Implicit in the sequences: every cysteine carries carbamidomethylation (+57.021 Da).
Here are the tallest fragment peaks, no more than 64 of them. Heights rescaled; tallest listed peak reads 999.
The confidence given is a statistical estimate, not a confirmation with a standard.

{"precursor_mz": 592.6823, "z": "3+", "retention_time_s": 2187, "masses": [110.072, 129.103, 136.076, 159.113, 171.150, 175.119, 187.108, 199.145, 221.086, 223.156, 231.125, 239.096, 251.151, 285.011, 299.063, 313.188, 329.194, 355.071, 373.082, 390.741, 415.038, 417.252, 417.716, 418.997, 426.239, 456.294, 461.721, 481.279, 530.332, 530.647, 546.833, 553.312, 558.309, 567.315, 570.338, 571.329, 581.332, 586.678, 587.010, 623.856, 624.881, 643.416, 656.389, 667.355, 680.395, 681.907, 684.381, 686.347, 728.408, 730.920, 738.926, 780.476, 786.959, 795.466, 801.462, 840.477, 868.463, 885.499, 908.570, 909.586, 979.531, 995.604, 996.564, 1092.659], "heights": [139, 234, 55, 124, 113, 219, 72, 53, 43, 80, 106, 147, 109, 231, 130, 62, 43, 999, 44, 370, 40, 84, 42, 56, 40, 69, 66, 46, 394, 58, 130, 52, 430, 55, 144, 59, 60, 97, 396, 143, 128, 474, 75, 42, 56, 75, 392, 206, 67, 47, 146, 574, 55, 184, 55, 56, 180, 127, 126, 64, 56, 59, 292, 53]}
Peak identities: y_1 = 175.119 | y_3 = 417.252 | y_4 = 530.332 | y_5 = 643.416 | y_6 = 780.476 | y_6²⁺ = 390.741 | y_7 = 908.570 | y_8 = 995.604 | y_9 = 1092.659 | y_9²⁺ = 546.833 | b_4 = 456.294 | b_5 = 570.338 | b_6 = 684.381 | b_8 = 868.463 | b_9 = 996.564 | b_10²⁺ = 567.315 | b_11²⁺ = 623.856 | b_12²⁺ = 680.395 | b_14²⁺ = 801.462 | b_5-NH3 = 553.312 | b_6-NH3 = 667.355 | b_9-NH3 = 979.531 | b_10-H2O²⁺ = 558.309 | a_6 = 656.389 | a_8 = 840.477 | precursor-H2O³⁺ = 586.678 | precursor-NH3³⁺ = 587.010 | internal SV-CO = 159.113 | internal SV = 187.108 | internal HI-CO = 223.156 | internal HI = 251.151 | internal PSK = 313.188 | imm(H) = 110.072
Matches: {"RSVLNNPSKHIIIER": "firm"}
Monoisotopic mass: 1775.0166 Da; Precursor error: +4.8 ppm; Matched intensity: 60%; Cleavages seen: 10 of 14; Taxon: Homo sapiens; Measured neutral mass: 1775.025 Da

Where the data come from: Organism: Homo sapiens. Enzymatic digestion was performed using trypsin. Tandem mass spectra were obtained by HCD.